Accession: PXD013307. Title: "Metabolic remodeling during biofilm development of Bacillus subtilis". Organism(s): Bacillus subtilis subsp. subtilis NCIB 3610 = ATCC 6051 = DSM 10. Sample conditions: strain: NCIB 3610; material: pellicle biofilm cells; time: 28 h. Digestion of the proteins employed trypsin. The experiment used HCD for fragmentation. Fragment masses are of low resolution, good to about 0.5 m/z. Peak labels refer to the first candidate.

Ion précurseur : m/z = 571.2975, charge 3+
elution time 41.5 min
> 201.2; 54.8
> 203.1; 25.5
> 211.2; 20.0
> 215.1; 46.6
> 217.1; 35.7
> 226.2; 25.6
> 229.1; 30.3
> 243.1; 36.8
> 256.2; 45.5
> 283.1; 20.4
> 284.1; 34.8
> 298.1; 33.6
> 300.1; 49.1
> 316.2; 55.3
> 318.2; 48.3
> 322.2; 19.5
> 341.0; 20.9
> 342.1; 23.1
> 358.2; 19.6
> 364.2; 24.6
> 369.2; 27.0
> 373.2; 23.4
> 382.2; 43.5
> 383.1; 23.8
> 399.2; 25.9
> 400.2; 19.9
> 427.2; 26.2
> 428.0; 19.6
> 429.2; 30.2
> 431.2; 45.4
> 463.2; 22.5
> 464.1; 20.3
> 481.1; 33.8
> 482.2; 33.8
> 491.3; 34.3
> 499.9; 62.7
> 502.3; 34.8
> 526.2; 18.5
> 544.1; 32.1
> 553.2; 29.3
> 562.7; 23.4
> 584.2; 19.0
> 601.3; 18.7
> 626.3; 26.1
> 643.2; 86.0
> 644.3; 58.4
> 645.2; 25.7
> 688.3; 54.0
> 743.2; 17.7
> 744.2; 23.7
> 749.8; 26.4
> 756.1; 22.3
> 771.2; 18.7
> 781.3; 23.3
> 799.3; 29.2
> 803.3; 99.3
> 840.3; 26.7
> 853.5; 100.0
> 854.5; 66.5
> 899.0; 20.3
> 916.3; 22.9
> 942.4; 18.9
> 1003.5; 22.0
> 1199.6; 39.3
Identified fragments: 203.1: b2, 318.2: b3, 322.2: y6++, 427.2: y8++, 431.2: y4 or b4, 526.2: b10-H2O++, 584.2: b11++, 626.3: y6-NH3, 643.2: y6, 799.3: y15++, 853.5: y8, 854.5: y8 13C
Potential peptides:
1. DSDIEADIPLPDGVKK	90%
Modified residues: none; Calculated monoisotopic mass: 1710.8676 Da; Explained intensity: 24%; Cleavages seen: 6 of 15; Species: Bacillus subtilis; Residues whose order the peaks leave open: I4-I8, P9-L10, D12-K16